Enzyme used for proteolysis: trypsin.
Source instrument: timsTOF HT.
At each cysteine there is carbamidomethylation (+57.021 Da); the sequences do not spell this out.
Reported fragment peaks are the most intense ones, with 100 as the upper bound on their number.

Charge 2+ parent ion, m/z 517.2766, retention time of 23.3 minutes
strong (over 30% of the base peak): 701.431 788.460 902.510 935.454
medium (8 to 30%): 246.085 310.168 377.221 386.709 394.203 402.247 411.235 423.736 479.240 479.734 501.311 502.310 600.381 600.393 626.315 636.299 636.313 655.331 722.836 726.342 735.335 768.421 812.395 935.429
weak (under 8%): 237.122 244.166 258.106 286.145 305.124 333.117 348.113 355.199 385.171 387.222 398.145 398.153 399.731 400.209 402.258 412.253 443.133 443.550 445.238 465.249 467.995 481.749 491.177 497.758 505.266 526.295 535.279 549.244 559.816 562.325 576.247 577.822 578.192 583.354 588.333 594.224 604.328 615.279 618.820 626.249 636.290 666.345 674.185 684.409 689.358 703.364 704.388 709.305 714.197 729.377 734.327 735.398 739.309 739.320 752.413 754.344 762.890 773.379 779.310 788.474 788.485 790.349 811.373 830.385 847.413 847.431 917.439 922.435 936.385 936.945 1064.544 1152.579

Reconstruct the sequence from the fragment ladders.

The precursor sits at m/z 517.2766 with charge 2+, so the neutral mass is 1032.539 Da.

y series, read from the C-terminus, beginning at water plus a proton (19.018):
y? 402.247: +383.229 = a gap, not read here
y? 501.311: +99.064 = V
y? 600.381: +99.070 = V
y? 701.431: +101.050 = T
y? 788.460: +87.029 = S
y? 902.510: +114.050 = N
Remaining mass between the last y ion and MH+: 131.04 = M

What the steps support is MNSTVV[gap 383.229]; they leave the rest open.

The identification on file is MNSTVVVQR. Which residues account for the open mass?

383.229 = VQR (calculated 383.228)
Calculated mass 1032.539 Da; observed 1032.539 Da.

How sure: 99%
Assigned peaks: 402.247 [y3 +VQR], 501.311 [y4 +V], 600.381 [y5 +V], 701.431 [y6 +T], 788.460 [y7 +S], 902.510 [y8 +N], 333.117 [b3 +MNS], 583.354 [y5-NH3], 684.409 [y6-NH3], 615.279 [b6-NH3], 305.124 [a3]